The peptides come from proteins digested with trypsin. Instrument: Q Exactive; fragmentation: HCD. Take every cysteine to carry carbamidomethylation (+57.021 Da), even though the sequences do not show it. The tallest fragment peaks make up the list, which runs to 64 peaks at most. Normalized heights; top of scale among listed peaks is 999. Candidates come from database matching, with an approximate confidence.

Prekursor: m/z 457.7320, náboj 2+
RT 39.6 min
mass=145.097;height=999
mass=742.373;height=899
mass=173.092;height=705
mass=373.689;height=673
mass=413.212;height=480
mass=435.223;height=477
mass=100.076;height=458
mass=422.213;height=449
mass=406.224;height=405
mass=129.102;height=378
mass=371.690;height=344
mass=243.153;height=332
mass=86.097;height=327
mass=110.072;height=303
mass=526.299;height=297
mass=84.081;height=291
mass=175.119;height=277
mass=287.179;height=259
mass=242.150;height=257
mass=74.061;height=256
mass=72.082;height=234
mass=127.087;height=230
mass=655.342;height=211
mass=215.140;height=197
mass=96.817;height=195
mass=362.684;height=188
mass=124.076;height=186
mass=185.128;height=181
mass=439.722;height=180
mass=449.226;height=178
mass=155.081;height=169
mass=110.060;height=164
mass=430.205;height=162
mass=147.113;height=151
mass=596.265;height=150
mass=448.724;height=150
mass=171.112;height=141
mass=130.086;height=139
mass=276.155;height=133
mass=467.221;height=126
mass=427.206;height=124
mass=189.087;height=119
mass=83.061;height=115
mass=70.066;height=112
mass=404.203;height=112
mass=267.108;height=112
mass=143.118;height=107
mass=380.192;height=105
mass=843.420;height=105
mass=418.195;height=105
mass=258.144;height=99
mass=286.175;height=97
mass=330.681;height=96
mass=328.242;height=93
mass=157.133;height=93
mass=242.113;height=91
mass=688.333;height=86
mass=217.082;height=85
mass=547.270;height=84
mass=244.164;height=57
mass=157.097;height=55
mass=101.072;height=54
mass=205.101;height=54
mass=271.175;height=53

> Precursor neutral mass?
The value is 913.449 Da, the product of (m/z − 1.00728) and 2.

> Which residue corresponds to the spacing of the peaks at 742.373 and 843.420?
A residue mass of 101.048, that of threonine (T), matches the observed gap of 101.047.

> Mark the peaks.
74.061 T immonium; 84.081 K-NH3 immonium; 86.097 L/I immonium; 110.072 H immonium; 129.102 y1-H2O; 130.086 y1-NH3; 145.097 a2; 147.113 y1; 155.081 b2-H2O; 173.092 b2; 189.087 int TS; 217.082 int SE; 242.113 b3-H2O; 258.144 y2-H2O; 267.108 int HE; 276.155 y2; 362.684 y6-H2O++; 371.690 y6++; 380.192 int ELH; 413.212 y3; 422.213 y7++; 448.724 precursor-H2O++; 467.221 int SELH; 526.299 y4; 655.342 y5; 742.373 y6; 843.420 y7

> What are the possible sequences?
ATSELHEK
Confidence: high

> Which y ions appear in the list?
y1, y2, y3, y4, y5, y6 and y7.